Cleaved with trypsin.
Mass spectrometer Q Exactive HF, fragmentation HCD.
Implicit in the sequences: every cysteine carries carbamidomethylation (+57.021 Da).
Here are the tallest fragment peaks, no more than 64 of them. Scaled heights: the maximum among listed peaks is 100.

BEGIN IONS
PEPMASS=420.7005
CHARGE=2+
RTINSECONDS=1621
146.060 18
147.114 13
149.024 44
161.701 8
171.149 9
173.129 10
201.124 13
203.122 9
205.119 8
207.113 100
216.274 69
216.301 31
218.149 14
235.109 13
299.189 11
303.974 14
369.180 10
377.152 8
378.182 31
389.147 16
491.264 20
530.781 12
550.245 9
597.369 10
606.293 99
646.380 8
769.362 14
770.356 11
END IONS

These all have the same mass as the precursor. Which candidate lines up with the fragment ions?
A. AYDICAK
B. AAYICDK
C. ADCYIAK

Pick A, AYDICAK.

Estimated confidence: firm, 99%
Peak annotations:
* 147.11 = y1 +K
* 218.15 = y2 +A
* 378.18 = y3 +C
* 491.26 = y4 +I
* 606.29 = y5 +D
* 769.36 = y6 +Y
* 235.11 = b2 +AY
* 201.12 = y2-NH3
* 207.11 = a2
* 389.15 = internal DIC